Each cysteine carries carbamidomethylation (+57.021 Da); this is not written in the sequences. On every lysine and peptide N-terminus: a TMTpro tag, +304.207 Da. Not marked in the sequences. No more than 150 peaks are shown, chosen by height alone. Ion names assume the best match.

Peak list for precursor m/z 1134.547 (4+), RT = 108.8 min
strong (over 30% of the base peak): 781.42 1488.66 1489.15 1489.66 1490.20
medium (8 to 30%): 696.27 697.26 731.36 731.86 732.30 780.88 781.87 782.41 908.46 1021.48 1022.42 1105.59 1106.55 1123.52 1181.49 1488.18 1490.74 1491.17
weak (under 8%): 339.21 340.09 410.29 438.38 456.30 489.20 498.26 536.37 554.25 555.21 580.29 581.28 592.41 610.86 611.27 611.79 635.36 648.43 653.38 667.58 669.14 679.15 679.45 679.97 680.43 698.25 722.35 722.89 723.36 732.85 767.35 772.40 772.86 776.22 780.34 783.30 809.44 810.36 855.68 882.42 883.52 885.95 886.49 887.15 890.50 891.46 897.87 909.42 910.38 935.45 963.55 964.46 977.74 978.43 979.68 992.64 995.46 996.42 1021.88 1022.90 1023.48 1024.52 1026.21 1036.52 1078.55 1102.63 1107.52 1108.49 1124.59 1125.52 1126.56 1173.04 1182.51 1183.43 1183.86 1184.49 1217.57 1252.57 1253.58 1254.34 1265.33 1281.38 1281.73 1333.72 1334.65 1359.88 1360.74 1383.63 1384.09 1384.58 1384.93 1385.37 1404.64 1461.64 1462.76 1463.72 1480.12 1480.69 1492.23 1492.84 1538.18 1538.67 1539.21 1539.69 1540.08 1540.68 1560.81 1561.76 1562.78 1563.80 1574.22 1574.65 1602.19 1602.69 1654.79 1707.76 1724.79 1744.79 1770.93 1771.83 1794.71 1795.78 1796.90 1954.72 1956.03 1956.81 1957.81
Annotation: {"696.27": "y5", "1021.48": "y8", "1181.49": "y9", "1252.57": "y10", "1488.66": "y26++", "580.29": "b2", "679.45": "b3", "780.34": "b4", "908.46": "b5", "1123.52": "b7", "731.36": "b11++", "1560.81": "b12", "780.88": "b12++", "978.43": "b6-NH3", "1105.59": "b7-H2O", "581.28": "b2 iso1", "697.26": "y5 iso1", "909.42": "b5 iso1", "1124.59": "b7 iso1", "1182.51": "y9 iso1", "1561.76": "b12 iso1"}
Putative IDs:
#1 CDVTQSQPLGAVPLPPADCVLSTLCLDAACPDLPTYCR: 90%
Elemental formula: C187[13C]7H313N49[15N]2O63S5; Calculated monoisotopic mass: 4534.1635 Da; Intensity explained: 28%; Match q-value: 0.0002; Taxon: Homo sapiens; Neutral mass: 4534.159 Da

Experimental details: Species sampled: Homo sapiens. Digestion of the proteins employed trypsin. MS instrument: Orbitrap Fusion Lumos | fragmentation: CID. Fragment m/z values are accurate only to about 0.5.